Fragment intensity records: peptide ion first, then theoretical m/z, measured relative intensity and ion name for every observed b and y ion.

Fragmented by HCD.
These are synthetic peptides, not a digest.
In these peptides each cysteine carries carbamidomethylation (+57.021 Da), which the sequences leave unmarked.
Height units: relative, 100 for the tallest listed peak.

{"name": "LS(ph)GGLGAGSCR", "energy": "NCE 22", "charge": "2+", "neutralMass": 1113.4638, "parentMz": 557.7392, "productMz": [175.12, 281.09, 335.15, 395.13, 422.18, 479.20, 508.22, 550.24, 607.26, 693.30, 720.35, 777.37, 834.39, 1001.39], "rel_int": [6, 12, 5, 9, 8, 45, 5, 22, 100, 4, 13, 11, 22, 8], "ann": ["y1", "b2", "y2", "b4", "y3", "y4", "b5", "y5", "y6", "b8", "y7", "y8", "y9", "y10"]}

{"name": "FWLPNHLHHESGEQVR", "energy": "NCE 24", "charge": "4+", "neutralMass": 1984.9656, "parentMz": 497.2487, "productMz": [175.12, 334.15, 402.25, 437.88, 443.55, 447.24, 471.23, 481.57, 513.92, 539.75, 551.61, 588.31, 591.80, 596.30, 613.64, 664.83, 675.34, 721.85, 770.37, 804.38], "rel_int": [1, 21, 2, 3, 1, 2, 6, 2, 46, 4, 100, 3, 1, 3, 19, 3, 8, 3, 24, 2], "ann": ["y1", "b2", "y3", "b10^3+", "y11^3+", "b3", "y8^2+", "y12^3+", "y13^3+", "y9^2+", "y14^3+", "y5", "b9^2+", "y10^2+", "y15^3+", "y11^2+", "y6", "y12^2+", "y13^2+", "y7"]}

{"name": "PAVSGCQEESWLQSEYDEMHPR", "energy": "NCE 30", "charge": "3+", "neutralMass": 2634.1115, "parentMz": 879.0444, "productMz": [169.10, 175.12, 268.17, 272.17, 355.20, 409.23, 540.27, 669.31, 700.31, 784.34, 829.35, 947.40, 958.39, 1045.43, 1076.45, 1140.97, 1163.48, 1184.48, 1231.50, 1269.54, 1291.54, 1404.62], "rel_int": [72, 8, 21, 77, 7, 30, 22, 37, 10, 33, 6, 60, 30, 44, 33, 8, 100, 8, 21, 8, 52, 11], "ann": ["b2", "y1", "b3", "y2", "b4", "y3", "y4", "y5", "b7", "y6", "b8", "y7", "b9", "b10", "y8", "y18^2+", "y9", "y19^2+", "b11", "y21^2+", "y10", "y11"]}

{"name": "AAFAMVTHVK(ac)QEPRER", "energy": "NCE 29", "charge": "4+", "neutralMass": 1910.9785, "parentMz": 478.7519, "productMz": [143.08, 175.12, 279.16, 290.15, 361.19, 407.55, 407.71, 441.24, 474.26, 492.76, 517.94, 541.62, 542.30, 557.32, 590.64, 610.83, 614.32, 661.35, 710.89, 776.41, 811.93], "rel_int": [25, 7, 23, 12, 1, 10, 1, 22, 27, 15, 74, 93, 52, 5, 50, 40, 7, 100, 61, 50, 21], "ann": ["b2", "y1", "y4^2+", "b3", "b4", "y9^3+", "y6^2+", "y10^3+", "y11^3+", "y7^2+", "y12^3+", "y13^3+", "y8^2+", "y4", "y14^3+", "y9^2+", "y15^3+", "y10^2+", "y11^2+", "y12^2+", "y13^2+"]}

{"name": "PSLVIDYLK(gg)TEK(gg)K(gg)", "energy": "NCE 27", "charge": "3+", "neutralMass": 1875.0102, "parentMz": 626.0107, "productMz": [185.09, 261.16, 298.18, 397.24, 488.26, 503.29, 510.33, 544.81, 572.32, 626.34, 632.34, 683.85, 687.37, 733.38, 740.39, 788.42, 789.93, 808.44, 846.47, 889.99, 901.50, 975.52, 1088.61, 1143.64], "rel_int": [7, 13, 6, 10, 7, 8, 3, 3, 2, 100, 5, 4, 2, 22, 6, 7, 7, 3, 8, 6, 3, 12, 2, 2], "ann": ["b2", "y1", "b3", "b4", "y5^2+", "y2", "b5", "y6^2+", "b9^2+", "y7^2+", "y3", "y8^2+", "b11^2+", "y4", "y9^2+", "b7", "y10^2+", "b12^2+", "y11^2+", "y12^2+", "b8", "y5", "y6", "b9"]}

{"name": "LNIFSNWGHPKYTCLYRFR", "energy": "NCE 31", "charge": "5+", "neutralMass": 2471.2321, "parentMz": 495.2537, "productMz": [175.12, 228.13, 341.22, 457.74, 468.58, 508.26, 514.27, 533.27, 575.32, 589.79, 595.30, 633.31, 641.35, 653.84, 662.32, 665.66, 702.37, 711.35, 770.90, 799.41, 892.45, 949.47], "rel_int": [3, 33, 7, 1, 9, 6, 8, 9, 1, 16, 14, 11, 1, 9, 19, 2, 100, 10, 7, 22, 6, 2], "ann": ["y1", "b2", "b3", "y6^2+", "y10^3+", "y7^2+", "y11^3+", "y12^3+", "b5", "y8^2+", "y13^3+", "y14^3+", "y4", "y9^2+", "y15^3+", "b16^3+", "y10^2+", "y16^3+", "y11^2+", "y12^2+", "y13^2+", "y14^2+"]}

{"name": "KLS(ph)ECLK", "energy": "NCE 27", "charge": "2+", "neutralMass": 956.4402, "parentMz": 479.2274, "productMz": [147.11, 242.19, 260.20, 420.23, 538.23, 549.27, 698.26, 811.34], "rel_int": [64, 100, 16, 23, 6, 23, 13, 13], "ann": ["y1", "b2", "y2", "y3", "b4", "y4", "b5", "b6"]}